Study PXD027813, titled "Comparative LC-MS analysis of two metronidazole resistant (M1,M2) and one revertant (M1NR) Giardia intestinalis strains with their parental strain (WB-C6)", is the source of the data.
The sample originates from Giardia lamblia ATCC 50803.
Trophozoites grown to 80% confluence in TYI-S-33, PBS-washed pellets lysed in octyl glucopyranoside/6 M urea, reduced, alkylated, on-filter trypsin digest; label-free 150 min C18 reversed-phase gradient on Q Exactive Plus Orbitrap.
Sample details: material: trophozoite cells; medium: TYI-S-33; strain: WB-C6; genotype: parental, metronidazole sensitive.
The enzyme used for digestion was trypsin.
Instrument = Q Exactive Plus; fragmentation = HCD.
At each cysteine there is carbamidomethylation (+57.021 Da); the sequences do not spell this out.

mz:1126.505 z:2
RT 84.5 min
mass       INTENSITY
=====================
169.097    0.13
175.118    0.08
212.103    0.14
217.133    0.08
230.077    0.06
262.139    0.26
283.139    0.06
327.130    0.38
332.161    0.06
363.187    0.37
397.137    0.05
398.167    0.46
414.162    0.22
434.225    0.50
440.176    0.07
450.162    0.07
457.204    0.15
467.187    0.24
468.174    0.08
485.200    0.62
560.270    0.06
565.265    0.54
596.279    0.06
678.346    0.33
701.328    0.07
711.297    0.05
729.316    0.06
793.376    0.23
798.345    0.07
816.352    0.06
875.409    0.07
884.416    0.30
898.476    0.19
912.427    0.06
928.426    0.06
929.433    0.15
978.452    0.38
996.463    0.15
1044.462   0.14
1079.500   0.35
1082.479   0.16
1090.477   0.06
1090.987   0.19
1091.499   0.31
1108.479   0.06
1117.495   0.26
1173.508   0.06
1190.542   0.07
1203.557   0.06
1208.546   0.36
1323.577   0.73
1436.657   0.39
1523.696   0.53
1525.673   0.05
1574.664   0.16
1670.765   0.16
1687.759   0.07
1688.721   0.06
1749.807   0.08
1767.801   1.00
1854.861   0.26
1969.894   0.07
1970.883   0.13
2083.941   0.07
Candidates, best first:
* APNDSPFSLDETGQDIMATDK 99%
Modifications: none
Intensity explained: 88%
Bond coverage: 18 of 20
Source protein: Uncharacterized protein (GL50803_0016367, A8BMR5)
Species: Giardia intestinalis
Neutral mass: 2250.995 Da
Matched peaks: 1767.801 [y16], 1323.577 [y12], 485.200 [b5], 565.265 [y5], 1523.696 [y14], 434.225 [y4], 398.167 [b4], 1436.657 [y13], 327.130 [int(PND)], 978.452 [y9], 363.187 [y3], 1208.546 [y11], 1079.500 [y10], 678.346 [y6], 884.416 [y16^2], 262.139 [y2], 1854.861 [y17], 1117.495 [precursor-18^2], 467.187 [b5-18], 793.376 [y7], 414.162 [int(PNDS)], 1090.987 [y20^2], 1574.664 [b15], 1670.765 [y15], 1082.479 [y20-17^2], 929.433 [b9], 457.204 [a5], 1044.462 [b10], 212.103 [int(PN)], 169.097 [b2], 1970.883 [y18 13C], 468.174 [b5-17], 1749.807 [y16-18], 1969.894 [y18], 875.409 [y16-18^2], 2083.941 [y19], 1687.759 [b16], 701.328 [a7], 798.345 [b8-18], 1190.542 [y11-18], 729.316 [b7], 816.352 [b8], 283.139 [b3], 1173.508 [b11], 332.161 [int(SPF)], 230.077 [int(ND)], 560.270 [int(PFSLD)]